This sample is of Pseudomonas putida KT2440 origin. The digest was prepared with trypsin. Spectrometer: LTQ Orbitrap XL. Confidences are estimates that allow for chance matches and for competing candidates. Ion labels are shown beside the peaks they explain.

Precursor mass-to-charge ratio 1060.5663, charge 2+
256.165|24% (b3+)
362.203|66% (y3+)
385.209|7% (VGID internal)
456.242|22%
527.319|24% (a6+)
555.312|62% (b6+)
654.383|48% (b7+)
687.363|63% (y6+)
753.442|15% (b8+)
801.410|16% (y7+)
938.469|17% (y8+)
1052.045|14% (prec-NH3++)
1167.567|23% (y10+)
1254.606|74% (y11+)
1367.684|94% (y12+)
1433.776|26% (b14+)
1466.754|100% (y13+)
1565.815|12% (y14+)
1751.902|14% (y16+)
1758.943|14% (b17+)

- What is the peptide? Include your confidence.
  VVGIDAVVLSTQHNPEVSQK, 0.99

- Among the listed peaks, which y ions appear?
  y3, y6, y7, y8, y10, y11, y12, y13, y14 and y16.